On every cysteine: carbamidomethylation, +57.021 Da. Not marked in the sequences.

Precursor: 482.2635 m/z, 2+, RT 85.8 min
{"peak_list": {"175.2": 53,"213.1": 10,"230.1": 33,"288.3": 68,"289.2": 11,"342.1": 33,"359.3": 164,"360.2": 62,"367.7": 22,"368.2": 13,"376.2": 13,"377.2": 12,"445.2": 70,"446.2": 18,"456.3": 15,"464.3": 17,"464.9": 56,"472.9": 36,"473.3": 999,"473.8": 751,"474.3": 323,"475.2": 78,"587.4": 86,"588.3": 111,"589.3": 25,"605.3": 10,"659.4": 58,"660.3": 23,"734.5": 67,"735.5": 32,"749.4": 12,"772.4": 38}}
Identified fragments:
- p-18^2, 473.3
- y(4), 474.3
- y(3), 359.3
- b(5)-17, 588.3
- y(5), 587.4
- y(4) M+1, 475.2
- y(2), 288.3
- y(6), 734.5
- b(6)-17, 659.4
- y(1), 175.2
- b(7)-17, 772.4
- b(2), 230.1
- y(6) M+1, 735.5
- b(5)-17 M+1, 589.3
- b(6)-17 M+1, 660.3
- y(6)^2, 367.7
- y(4)-18, 456.3
- b(2)-17, 213.1
- b(5), 605.3
Ranked matches:
#1 QTFLDALR (near certain)
Mods: none | Formula: C43H70N12O13 | Calculated mass: 962.5185 Da | Precursor mass error: -6.3 ppm | Matched intensity: 67% | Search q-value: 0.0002 | Protein: phosphoenolpyruvate carboxylase (AB1Y20_013305, A0AB34IN59) | Location: 10-17

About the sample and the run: The sample was sourced from Prymnesium parvum. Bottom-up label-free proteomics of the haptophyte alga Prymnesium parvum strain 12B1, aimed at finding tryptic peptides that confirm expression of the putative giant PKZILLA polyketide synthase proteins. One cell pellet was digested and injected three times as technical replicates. Cleaved with trypsin. How were the spectra acquired? On Orbitrap Fusion, using CID. Fragments were measured at unit resolution, so match them within 0.5 m/z.